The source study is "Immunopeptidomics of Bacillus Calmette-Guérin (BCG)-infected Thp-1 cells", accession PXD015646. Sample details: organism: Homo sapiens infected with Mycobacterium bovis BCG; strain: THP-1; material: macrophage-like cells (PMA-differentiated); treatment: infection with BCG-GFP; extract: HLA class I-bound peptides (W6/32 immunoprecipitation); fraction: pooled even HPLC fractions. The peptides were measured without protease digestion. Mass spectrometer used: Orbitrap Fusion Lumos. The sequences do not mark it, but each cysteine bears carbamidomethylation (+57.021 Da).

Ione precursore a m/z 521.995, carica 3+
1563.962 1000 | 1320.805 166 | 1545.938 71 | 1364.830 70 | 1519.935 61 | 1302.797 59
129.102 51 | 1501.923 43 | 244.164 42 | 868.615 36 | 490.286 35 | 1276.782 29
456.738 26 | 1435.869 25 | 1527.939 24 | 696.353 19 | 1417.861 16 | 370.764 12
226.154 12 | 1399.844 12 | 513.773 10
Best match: AKKRKKKSYTTPK
Confidence: very likely, 90%
Matched intensity: 82%
Bonds covered: 5 of 12
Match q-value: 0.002
Source protein: Ubiquitin-ribosomal protein eS31 fusion protein (RPS27A, P62979)
Precursor neutral mass: 1562.963 Da
Matched peaks: 129.102 [y1-H2O+]; 226.154 [y2-H2O+]; 244.164 [y2+]; 370.764 [b6++]; 696.353 [y6+]; 868.615 [b7+]; 1302.797 [b11-H2O+]; 1320.805 [b11+]; 1364.830 [y11+]; 1399.844 [b12-H2O+]; 1417.861 [b12+]; 1563.962 [parent+]